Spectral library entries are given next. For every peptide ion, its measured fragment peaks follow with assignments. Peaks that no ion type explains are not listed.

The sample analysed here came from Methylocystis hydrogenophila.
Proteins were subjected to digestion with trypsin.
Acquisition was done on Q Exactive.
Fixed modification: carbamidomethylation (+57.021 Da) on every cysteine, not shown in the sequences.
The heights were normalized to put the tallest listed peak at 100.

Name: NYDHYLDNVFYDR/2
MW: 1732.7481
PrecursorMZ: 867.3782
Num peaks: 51
120.081 7 immonium F
136.076 18 immonium Y
158.093 3 y1-NH3
175.119 49 y1
225.099 13 int(DH-CO)
250.119 33 a2
253.093 23 int(DH)
261.088 7 b2-NH3
278.113 19 b2
279.097 2 int(YD)
290.146 9 y2
301.129 14 int(HY)
375.130 3 b3-H2O
376.114 3 b3-NH3
393.140 8 b3
416.157 17 int(YDH)
436.184 4 y3-NH3
453.209 14 y3
502.205 23 a4
513.173 14 b4-NH3
529.242 4 int(DHYL)
530.199 40 b4
579.220 3 int(YDHY)
583.257 5 y4-NH3
600.279 24 y4
665.267 21 a5
671.315 55 y10++
676.236 7 b5-NH3
693.262 30 b5
699.345 10 y5
719.824 5 y11-H2O++
728.828 20 y11++
789.323 2 b6-NH3
796.366 4 y6-NH3
801.851 5 y12-NH3++
806.346 14 b6
810.358 15 y12++
813.389 48 y6
858.377 19 prec-H2O++
858.870 48 prec-NH3++
911.386 2 y7-NH3
921.373 12 b7
928.417 53 y7
1041.500 100 y8
1134.488 8 b9
1187.545 16 y9-NH3
1204.565 98 y9
1281.558 5 b10
1341.624 26 y10
1456.652 26 y11
1559.631 5 b12
Match confidence: 99%

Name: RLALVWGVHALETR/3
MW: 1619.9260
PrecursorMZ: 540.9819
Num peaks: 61
112.087 2 immonium R-NH3
157.109 4 y1-H2O
157.134 2 int(LA-CO)
158.093 5 y1-NH3
159.092 33 immonium W
175.119 14 y1
181.109 5 int(HA-CO)
185.129 3 int(LA)
209.103 13 int(HA)
237.135 2 int(VH)
244.109 3 int(WG)
259.140 6 y2-NH3
276.167 57 y2
294.157 2 int(GVH)
308.171 1 int(VHA)
314.170 1 int(ALE)
322.187 1 int(HAL)
341.229 4 b3
354.693 2 y6-H2O++
363.698 100 y6++
370.234 2 b6++
398.743 5 b7++
405.210 8 y3
413.232 8 y7++
426.319 3 a4
437.287 1 b4-NH3
441.743 10 y8++
448.280 2 b8++
451.230 4 int(HALE)
454.314 19 b4
507.800 1 b9-H2O++
508.297 3 b9-NH3++
516.809 35 b9++
518.293 43 y4
525.388 12 a5
526.271 3 y9-NH3++
534.783 9 y9++
534.978 12 prec-H2O+++
535.308 15 prec-NH3+++
536.357 2 b5-NH3
552.329 23 b10++
553.384 39 b5
572.310 2 y5-NH3
584.317 2 y10++
589.331 100 y5
608.870 8 b11++
673.390 13 b12++
709.363 3 y6-NH3
711.466 5 a6
726.389 67 y6
732.918 1 y13++
739.460 9 b6
768.486 5 a7
779.458 4 b7-NH3
796.483 63 b7
825.459 6 y7
867.556 52 a8
878.519 3 b8-NH3
882.478 25 y8
895.551 71 b8
1068.555 10 y9
Match confidence: 99%

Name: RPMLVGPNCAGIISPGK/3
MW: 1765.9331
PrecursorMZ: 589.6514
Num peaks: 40
127.087 6 int(GP-CO)
129.102 12 y1-H2O
130.086 9 y1-NH3
133.043 14 immonium C(cam)
143.118 15 int(GI-CO)
147.113 14 y1
155.082 8 int(GP)
171.113 9 int(GI)
199.181 11 int(II-CO)
201.123 7 int(IS)
204.134 16 y2
212.103 12 int(PN)
227.175 5 int(II)
254.161 4 b2
269.124 13 int(GPN)
283.176 6 y3-H2O
301.187 100 y3
370.209 5 y4-H2O
385.202 7 b3
388.219 50 y4
429.155 4 int(GPNC)
433.239 9 b8++
470.294 8 a4
498.286 27 b4
501.304 35 y5
513.254 27 b9++
557.291 9 y11++
569.359 16 a5
577.284 7 b11++
597.354 60 b5
614.389 8 y6
626.381 4 a6
654.376 74 b6
671.409 78 y7
742.446 30 y8
865.471 33 b8
902.476 14 y9
1025.504 4 b9
1136.536 8 b11-NH3
1153.563 16 b11
Match confidence: 99%